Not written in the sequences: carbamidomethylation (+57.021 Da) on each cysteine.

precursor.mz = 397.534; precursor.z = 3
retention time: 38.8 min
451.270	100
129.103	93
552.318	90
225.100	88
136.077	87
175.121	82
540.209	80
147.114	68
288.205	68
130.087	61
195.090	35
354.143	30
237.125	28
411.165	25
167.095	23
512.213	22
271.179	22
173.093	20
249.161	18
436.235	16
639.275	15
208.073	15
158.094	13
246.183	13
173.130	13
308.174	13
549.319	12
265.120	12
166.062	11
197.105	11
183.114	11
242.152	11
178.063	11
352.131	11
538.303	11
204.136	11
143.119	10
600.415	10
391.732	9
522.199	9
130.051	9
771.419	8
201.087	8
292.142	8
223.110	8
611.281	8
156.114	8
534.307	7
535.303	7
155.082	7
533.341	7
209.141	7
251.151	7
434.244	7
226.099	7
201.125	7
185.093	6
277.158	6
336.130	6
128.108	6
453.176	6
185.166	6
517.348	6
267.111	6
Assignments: 451.270 -> y_3 | 552.318 -> y_4 | 225.100 -> b_2 | 136.077 -> imm. Y | 175.121 -> y_1 | 540.209 -> b_5 | 288.205 -> y_2 | 354.143 -> b_3 | 237.125 -> internal TY-CO | 411.165 -> b_4 | 512.213 -> a_5 | 271.179 -> y_2-NH3 | 249.161 -> internal YI-CO | 639.275 -> b_6 | 158.094 -> y_1-NH3 | 173.130 -> internal VT-CO | 265.120 -> internal TY | 197.105 -> a_2 | 183.114 -> internal VT-H2O | 522.199 -> b_5-H2O | 611.281 -> a_6 | 534.307 -> y_4-H2O | 434.244 -> y_3-NH3 | 201.125 -> internal VT | 277.158 -> internal YI | 336.130 -> b_3-H2O | 453.176 -> internal HEGE | 267.111 -> internal HE
Likeliest peptide: SHEGEVTYIR
Confidence in the match: 99%
PTMs: none; Formula: C51H79N15O18; Monoisotopic mass: 1189.5728 Da; Intensity explained: 60%; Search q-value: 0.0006; From protein: RRM domain-containing protein (A0A8R2GAW3); Order taken from the database: S1-H2

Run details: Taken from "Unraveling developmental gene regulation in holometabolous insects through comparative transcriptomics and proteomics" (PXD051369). Organism of origin: Bombyx mori. Conditions of this sample: material: whole animal; time: egg, freshly laid (white); stage: egg. Digestion: trypsin. Acquisition: HCD on Orbitrap Exploris 480.